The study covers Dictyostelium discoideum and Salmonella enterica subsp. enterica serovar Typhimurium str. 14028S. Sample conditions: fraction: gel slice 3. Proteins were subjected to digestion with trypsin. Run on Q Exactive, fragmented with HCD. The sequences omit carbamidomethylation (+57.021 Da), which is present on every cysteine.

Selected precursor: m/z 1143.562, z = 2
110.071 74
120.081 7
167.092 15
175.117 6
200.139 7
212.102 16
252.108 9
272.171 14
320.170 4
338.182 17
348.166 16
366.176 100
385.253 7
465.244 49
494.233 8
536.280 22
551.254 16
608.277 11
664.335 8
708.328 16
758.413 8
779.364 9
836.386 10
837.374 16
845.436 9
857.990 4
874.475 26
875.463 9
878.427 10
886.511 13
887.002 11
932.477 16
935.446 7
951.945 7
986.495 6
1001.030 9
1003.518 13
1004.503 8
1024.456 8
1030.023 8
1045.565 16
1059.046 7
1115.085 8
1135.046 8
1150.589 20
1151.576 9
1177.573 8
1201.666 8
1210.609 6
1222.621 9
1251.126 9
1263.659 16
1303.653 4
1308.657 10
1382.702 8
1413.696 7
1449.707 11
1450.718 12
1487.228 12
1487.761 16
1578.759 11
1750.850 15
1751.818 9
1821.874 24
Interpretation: [Formyl]-VTHVAGDEWLFEGPATYLPR
Assignment confidence: 0.85
Modifications: formylation on the N-terminus; Formula: C106H152N26O31; Monoisotopic mass: 2285.1117 Da; Matched intensity: 53%; Bond coverage: 12 of 19; Protein match: Major vault protein alpha (mvpA, P34118); Position in protein: 134-153; Measured neutral mass: 2285.109 Da; Residues the ladder does not order: V1-H3, G6-D7, G13-Y17
Peaks accounted for: {"110.07": "imm H", "120.08": "imm F", "175.12": "y1", "272.17": "y2", "338.18": "a3", "348.17": "b3-H2O", "366.18": "b3", "385.25": "y3", "465.24": "b4", "536.28": "b5", "708.33": "b7", "837.37": "b8", "874.48": "y8", "986.50": "y9-NH3", "1003.52": "y9", "1135.05": "precursor-NH3++", "1150.59": "y10", "1263.66": "y11", "1750.85": "y15", "1821.87": "y16"}